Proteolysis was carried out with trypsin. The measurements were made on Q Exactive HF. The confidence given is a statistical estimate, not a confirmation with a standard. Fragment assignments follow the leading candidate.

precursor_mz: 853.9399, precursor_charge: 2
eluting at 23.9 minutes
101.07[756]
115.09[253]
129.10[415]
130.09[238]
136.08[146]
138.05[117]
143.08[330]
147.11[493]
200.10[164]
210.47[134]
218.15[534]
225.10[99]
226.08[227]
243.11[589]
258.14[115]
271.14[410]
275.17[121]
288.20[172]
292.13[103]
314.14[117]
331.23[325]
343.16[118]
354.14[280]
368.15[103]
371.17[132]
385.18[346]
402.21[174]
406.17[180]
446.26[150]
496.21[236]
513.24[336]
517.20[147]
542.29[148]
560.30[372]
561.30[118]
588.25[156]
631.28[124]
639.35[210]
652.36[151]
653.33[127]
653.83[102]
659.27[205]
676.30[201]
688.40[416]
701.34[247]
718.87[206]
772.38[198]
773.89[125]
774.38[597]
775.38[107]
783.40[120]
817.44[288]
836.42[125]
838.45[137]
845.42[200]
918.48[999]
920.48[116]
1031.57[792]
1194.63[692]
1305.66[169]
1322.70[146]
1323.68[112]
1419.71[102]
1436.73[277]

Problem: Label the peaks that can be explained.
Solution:
101.07 Imm-Q
115.09 a2
129.10 y1-18
130.09 y1-17
136.08 Imm-Y
143.08 b2
147.11 y1
200.10 internal AQ
218.15 y2
243.11 internal QN
258.14 internal EK
271.14 b3
292.13 internal QY
314.14 internal AQN
331.23 y3
343.16 internal NDL
368.15 b4-17
371.17 internal QNQ
385.18 b4
406.17 internal NQY
446.26 y4
496.21 b5-17
513.24 b5
542.29 y5-18
560.30 y5
653.33 y11-17^2
659.27 b6-17
676.30 b6
688.40 y6
718.87 y12^2
773.89 y13-18^2
774.38 y13-17^2
817.44 y7
845.42 parent-17^2
918.48 y8
1031.57 y9
1194.63 y10
1305.66 y11-17
1322.70 y11
1419.71 y12-17
1436.73 y12

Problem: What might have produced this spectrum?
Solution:
* AAQNQYITEKNDLAK - 99%

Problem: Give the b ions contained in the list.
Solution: b2, b3, b4, b5 and b6.

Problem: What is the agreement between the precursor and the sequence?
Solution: A theoretical m/z of 853.9390 puts the error at +1.0 ppm.

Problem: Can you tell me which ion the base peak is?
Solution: The m/z 918.48 peak is y8, meaning the last 8 residues (TEKNDLAK), charge 1+.